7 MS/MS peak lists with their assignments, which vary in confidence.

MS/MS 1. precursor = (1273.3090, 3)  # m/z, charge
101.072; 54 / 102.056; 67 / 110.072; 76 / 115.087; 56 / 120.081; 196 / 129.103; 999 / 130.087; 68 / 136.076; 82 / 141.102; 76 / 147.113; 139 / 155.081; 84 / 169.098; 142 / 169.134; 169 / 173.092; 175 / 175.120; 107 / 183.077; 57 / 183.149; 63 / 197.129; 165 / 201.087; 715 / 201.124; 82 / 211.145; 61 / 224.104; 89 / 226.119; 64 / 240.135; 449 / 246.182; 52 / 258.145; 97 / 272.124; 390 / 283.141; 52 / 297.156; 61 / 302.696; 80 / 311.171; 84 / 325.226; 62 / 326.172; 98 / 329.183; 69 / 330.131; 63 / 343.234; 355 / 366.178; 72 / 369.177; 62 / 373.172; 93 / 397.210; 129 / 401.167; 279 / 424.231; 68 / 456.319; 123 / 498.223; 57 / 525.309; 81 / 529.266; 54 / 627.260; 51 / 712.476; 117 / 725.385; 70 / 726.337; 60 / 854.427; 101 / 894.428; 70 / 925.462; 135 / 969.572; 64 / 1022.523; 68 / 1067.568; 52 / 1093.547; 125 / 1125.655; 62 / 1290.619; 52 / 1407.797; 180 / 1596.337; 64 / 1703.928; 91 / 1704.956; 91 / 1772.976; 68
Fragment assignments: 147.113 y1 +K; 246.182 y2 +V; 343.234 y3 +P; 456.319 y4 +L; 712.476 y6 +QK; 969.572 y9 +AAD; 1125.655 y11 +GV; 1407.797 y14 +PAN; 1703.928 y18; 201.087 b2 +AE; 272.124 b3 +A; 401.167 b4 +E; 529.266 b5 +K; 725.385 b7 +PV; 854.427 b8 +E; 925.462 b9 +A; 1022.523 b10 +P; 1093.547 b11 +A; 129.103 y1-H2O; 130.087 y1-NH3; 325.226 y3-H2O; 1772.976 y19-H3PO4; 183.077 b2-H2O; 173.092 a2; 373.172 a4; 141.102 int. AP-CO; 155.081 int. PG; 169.098 int. AP; 169.134 int. PV-CO; 183.149 int. LP-CO; 197.129 int. PV; 211.145 int. LP; 226.119 int. PGA; 240.135 int. APA; 258.145 int. EK; 283.141 int. PAN; 297.156 int. PGAA; 311.171 int. APAA; 326.172 int. PVE; 329.183 int. AEK; 330.131 int. EAE; 369.177 int. EAPA; 397.210 int. PVEA; 498.223 int. PAAEE; 627.260 int. PAAEEE; 101.072 Q immonium; 102.056 E immonium
Peptide matches:
1) AEAEKPVEAPAPAAEEEVKS[Phospho]PGAAPANGVAADQKLPVK via the M+1 peak (confidence 99%)
Matched intensity: 83%; Organism: Neurospora crassa; Residues whose order the peaks leave open: A1-E2, P6-V7, P12-S20, P21-A24, P25-N27, G28-V29, A30-D32, Q33-K34

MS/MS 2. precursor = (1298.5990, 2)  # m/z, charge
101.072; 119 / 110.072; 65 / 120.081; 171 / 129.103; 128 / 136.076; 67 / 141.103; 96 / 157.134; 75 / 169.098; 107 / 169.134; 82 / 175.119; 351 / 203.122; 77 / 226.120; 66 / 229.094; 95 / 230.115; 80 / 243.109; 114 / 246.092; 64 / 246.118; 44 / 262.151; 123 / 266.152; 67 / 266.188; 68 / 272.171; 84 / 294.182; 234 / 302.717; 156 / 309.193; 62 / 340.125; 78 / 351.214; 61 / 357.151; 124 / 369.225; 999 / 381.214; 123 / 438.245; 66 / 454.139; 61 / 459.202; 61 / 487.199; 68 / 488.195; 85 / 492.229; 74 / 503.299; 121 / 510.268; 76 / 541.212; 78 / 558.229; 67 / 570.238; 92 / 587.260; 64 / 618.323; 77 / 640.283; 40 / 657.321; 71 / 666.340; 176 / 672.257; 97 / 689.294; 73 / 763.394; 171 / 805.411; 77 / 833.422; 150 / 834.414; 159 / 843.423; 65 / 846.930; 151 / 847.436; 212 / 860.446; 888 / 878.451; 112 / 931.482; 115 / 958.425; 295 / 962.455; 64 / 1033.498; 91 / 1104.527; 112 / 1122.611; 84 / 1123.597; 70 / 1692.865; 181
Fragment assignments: 175.119 y1 +R; 272.171 y2 +P; 369.225 y3 +P; 958.425 y8; 459.202 b4; 587.260 b5 +Q; 351.214 y3-H2O; 438.245 y4-H3PO4; 666.340 y6-H3PO4; 763.394 y7-H3PO4; 860.446 y8-H3PO4; 931.482 y9-H3PO4; 1692.865 y16-H3PO4; 846.930 y16-H3PO4²⁺; 570.238 b5-NH3; 203.122 a2; 141.103 int. AP-CO; 169.098 int. AP; 229.094 int. NN; 243.109 int. NQ; 246.092 int. MN; 266.152 int. APP; 294.182 int. PPV; 357.151 int. NNQ; 381.214 int. PPVS; 488.195 int. MNNQ; 101.072 Q immonium; 120.081 F immonium; 847.436 y16-H3PO4²⁺ M+1
Peptide matches:
1) VMNNQFAPPVSFSFAPPPMS[Phospho]PPR via the M+1 peak (confidence 99%)
Matched intensity: 65%; Organism: Neurospora crassa; Residues whose order the peaks leave open: V1-N4, F6-A15, P16-S20

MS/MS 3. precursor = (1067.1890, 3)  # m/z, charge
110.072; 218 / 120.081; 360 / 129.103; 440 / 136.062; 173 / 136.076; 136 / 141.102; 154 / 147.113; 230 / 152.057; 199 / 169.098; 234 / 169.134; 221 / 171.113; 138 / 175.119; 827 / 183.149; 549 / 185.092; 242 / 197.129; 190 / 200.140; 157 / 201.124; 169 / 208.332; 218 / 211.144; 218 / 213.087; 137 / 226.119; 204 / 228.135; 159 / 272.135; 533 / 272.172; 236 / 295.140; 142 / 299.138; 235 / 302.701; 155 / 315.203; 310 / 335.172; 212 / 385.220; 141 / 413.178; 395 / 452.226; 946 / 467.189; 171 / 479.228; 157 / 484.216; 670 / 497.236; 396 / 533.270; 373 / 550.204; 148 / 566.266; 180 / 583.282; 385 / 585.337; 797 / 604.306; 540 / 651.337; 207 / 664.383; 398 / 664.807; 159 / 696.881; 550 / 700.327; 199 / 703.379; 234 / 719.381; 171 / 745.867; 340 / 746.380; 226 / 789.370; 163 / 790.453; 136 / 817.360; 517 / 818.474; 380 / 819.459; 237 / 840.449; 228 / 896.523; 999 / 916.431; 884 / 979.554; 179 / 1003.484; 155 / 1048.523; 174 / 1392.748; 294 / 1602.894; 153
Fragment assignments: 175.119 y1 +R; 585.337 y5; 896.523 y8 +PTL; 745.867 y14²⁺; 272.135 b2 +RD; 550.204 b4 +PT[Phospho]; 817.360 b7 +PAV; 916.431 b8 +V; 664.807 b12²⁺; 700.327 b13²⁺ +A; 979.554 y9-H3PO4; 1392.748 y14-H3PO4; 696.881 y14-H3PO4²⁺; 1602.894 y16-H3PO4; 452.226 b4-H3PO4; 719.381 b7-H3PO4; 651.337 b13-H3PO4²⁺; 789.370 b15-H2O²⁺; 141.102 int. PA-CO; 169.098 int. PA; 169.134 int. VP-CO; 171.113 int. AV; 183.149 int. PI-CO; 185.092 int. PS; 197.129 int. VP; 211.144 int. PI; 213.087 int. DP; 299.138 int. PSN; 413.178 int. PSNN; 484.216 int. PSNNA; 583.282 int. PSNNAV
Peptide matches:
1) RDPT[Phospho]PAVVPSNNAVPIPSGTAT[Phospho]PTLPVVDR via the M+1 peak (confidence 80%)

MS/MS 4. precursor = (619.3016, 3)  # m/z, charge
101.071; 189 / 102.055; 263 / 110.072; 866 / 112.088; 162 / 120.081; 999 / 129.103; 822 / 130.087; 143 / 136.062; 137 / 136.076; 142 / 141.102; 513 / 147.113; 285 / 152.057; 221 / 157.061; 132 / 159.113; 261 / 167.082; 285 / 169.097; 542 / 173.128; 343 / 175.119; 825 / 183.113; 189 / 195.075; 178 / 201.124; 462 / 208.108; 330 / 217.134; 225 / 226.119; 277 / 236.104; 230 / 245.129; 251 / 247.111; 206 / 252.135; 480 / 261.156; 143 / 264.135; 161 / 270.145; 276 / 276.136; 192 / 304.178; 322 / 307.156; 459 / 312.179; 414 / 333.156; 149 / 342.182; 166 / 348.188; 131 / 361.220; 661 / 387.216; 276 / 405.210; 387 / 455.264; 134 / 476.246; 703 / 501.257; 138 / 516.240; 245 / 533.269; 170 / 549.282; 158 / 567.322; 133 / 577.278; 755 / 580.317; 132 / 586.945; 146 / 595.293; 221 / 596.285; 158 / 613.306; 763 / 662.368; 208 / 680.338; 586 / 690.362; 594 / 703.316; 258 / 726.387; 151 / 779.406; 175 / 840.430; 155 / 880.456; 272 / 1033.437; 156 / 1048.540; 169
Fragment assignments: 147.113 y1 +K; 261.156 y2 +N; 348.188 y3 +S; 405.210 y4 +G; 533.269 y5 +Q; 680.338 y6 +F; 779.406 y7 +V; 880.456 y8 +T; 476.246 y9²⁺ +A; 1048.540 y10 +P; 129.103 y1-H2O; 130.087 y1-NH3; 516.240 y5-NH3; 157.061 b2-H3PO4; 595.293 b6-H3PO4; 252.135 int. PAT-H2O; 270.145 int. PAT; 333.156 int. FQG; 342.182 int. PPF; 455.264 int. PPFL; 101.071 Q immonium; 120.081 F immonium
Peptide matches:
1) SS[Phospho]PPPFLPATVFQGSNK via the M+2 peak (confidence 85%)
2) S[Phospho]SPPPFLPATVFQGSNK via the M+2 peak (confidence 10%)
The site of the modification is ambiguous.
Matched intensity: 34%; Organism: Neurospora crassa; Residues whose order the peaks leave open: S1-L7

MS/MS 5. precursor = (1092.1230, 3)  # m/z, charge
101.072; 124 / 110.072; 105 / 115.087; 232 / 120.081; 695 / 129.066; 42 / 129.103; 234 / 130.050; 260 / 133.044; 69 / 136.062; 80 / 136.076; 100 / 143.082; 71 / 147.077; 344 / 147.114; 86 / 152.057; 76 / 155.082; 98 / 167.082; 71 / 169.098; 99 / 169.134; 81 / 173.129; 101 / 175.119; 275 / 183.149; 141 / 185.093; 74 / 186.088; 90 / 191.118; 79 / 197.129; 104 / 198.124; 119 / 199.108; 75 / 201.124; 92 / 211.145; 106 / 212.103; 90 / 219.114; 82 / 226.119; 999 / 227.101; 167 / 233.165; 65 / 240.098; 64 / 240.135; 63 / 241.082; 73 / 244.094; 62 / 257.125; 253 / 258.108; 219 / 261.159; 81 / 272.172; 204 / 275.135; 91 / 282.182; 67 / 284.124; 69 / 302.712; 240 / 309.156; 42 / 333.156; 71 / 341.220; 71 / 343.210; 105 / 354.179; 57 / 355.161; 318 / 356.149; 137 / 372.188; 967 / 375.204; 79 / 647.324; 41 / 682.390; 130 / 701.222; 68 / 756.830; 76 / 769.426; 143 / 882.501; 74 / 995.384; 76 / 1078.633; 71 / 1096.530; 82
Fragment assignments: 147.077 y1 +Q; 275.135 y2 +Q; 372.188 y3 +P; 219.114 b2 +FA; 995.384 b8; 129.066 y1-H2O; 130.050 y1-NH3; 257.125 y2-H2O; 258.108 y2-NH3; 354.179 y3-H2O; 355.161 y3-NH3; 191.118 a2; 284.124 int. GPE; 333.156 int. ANF; 356.149 int. PEE; 375.204 int. NFL; 101.072 Q immonium; 120.081 F immonium; 133.044 C(cam) immonium
Peptide matches:
1) FAC[Carbamidomethyl]DKDEELAANFLFDQGPEEDDDMPQQ (confidence 60%)

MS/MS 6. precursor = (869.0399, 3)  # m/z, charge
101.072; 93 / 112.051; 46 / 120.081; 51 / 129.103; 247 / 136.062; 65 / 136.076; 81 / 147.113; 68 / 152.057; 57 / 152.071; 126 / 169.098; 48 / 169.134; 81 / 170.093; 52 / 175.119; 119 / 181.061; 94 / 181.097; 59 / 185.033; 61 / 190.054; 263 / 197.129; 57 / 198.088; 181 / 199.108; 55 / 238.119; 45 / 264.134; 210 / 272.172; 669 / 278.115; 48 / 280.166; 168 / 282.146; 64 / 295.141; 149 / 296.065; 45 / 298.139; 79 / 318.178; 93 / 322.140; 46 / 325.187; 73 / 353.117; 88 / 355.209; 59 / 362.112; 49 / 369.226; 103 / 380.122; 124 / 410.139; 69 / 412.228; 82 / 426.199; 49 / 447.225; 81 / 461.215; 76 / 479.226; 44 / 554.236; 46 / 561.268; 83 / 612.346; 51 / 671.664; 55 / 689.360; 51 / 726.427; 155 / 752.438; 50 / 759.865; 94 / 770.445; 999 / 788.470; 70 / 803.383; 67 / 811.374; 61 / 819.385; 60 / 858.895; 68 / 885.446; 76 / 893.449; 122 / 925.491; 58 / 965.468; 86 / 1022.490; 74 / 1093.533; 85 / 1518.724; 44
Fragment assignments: 147.113 y1 +K; 318.178 y3 +GN; 447.225 y4 +E; 561.268 y5 +N; 689.360 y6 +K; 893.449 y8 +GF; 1022.490 y9 +E; 1093.533 y10 +A; 1518.724 y14; 759.865 y14²⁺; 803.383 y15²⁺ +S; 965.468 y18²⁺ +PVQ; 296.065 b2 +S[Phospho]Q; 129.103 y1-H2O; 858.895 y16-NH3²⁺; 198.088 b2-H3PO4; 295.141 b3-H3PO4; 298.139 int. PAE; 325.187 int. PVQ; 362.112 int. PTT[Phospho]-H2O; 380.122 int. PTT[Phospho]; 426.199 int. PAEQ; 101.072 Q immonium; 120.081 F immonium
Peptide matches:
1) S[Phospho]QPTT[Phospho]PVQSPAEQAEGFKNEGNK via the M+1 peak (confidence 80%)
2) S[Phospho]QPT[Phospho]TPVQSPAEQAEGFKNEGNK via the M+1 peak (confidence 15%)
The site of the modification is ambiguous.
Organism: Neurospora crassa

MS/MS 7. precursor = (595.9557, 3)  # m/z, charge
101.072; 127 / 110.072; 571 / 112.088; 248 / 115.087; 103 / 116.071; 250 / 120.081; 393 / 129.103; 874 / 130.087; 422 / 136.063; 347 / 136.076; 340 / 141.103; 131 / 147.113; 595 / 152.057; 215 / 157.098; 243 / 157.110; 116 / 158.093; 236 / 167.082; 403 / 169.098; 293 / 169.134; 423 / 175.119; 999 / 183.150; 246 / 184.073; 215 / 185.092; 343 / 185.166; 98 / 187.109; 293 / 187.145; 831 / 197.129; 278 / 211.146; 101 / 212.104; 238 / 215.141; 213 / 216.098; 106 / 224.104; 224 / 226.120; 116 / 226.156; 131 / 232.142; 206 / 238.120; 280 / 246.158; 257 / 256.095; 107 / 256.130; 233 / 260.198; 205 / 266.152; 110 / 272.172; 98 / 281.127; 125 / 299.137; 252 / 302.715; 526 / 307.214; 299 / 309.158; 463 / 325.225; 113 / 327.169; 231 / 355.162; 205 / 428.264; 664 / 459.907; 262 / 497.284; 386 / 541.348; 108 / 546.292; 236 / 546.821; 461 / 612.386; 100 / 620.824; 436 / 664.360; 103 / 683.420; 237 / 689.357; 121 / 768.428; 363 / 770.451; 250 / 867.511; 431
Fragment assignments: 175.119 y1 +R; 232.142 y2 +G; 428.264 y4 +PV; 541.348 y5 +L; 612.386 y6 +A; 683.420 y7 +A; 770.451 y8 +S; 867.511 y9 +P; 157.110 y1-H2O; 158.093 y1-NH3; 256.095 b3-H2O; 355.162 b4-H2O; 112.088 R-NH3 immonium
Peptide matches:
1) EGSVPNS[Phospho]PAPSAALPVGR (confidence 70%)
2) EGS[Phospho]VPNSPAPSAALPVGR (confidence 20%)
The site of the modification is ambiguous.
Organism: Neurospora crassa

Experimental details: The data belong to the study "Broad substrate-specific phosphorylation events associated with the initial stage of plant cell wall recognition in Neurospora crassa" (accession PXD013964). The material is from Neurospora crassa. Protease for the digest: trypsin. The measurements were made on Q Exactive.